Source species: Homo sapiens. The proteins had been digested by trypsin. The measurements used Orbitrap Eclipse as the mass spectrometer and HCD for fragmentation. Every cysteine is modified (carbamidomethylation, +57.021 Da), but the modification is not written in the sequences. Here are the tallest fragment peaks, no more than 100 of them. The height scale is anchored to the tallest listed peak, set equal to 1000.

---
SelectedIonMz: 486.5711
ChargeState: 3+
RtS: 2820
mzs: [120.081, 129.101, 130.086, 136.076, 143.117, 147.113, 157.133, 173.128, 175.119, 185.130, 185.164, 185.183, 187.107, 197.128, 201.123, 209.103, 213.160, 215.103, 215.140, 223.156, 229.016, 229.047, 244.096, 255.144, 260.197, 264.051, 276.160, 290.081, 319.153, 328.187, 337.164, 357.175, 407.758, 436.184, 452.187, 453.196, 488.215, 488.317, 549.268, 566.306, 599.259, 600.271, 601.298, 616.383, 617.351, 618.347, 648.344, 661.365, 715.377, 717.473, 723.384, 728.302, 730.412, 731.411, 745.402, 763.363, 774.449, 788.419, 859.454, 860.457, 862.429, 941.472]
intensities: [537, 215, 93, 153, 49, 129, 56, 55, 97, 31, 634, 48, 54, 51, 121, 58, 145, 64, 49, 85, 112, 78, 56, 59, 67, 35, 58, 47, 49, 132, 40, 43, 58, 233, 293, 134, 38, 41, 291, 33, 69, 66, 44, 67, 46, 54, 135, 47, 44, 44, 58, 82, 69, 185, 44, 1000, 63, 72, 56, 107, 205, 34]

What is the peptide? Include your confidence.
HAQDFELNNELK, probability 99%

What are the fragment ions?
y1 147.11 | y2 260.20 | y6 730.41 | y7 859.45 | b2 209.10 | b3 337.16 | b4 452.19 | b5 599.26 | b6 728.30 | y1-H2O 129.10 | y1-NH3 130.09 | b3-H2O 319.15 | internal-ELN 357.18 | Imm-F 120.08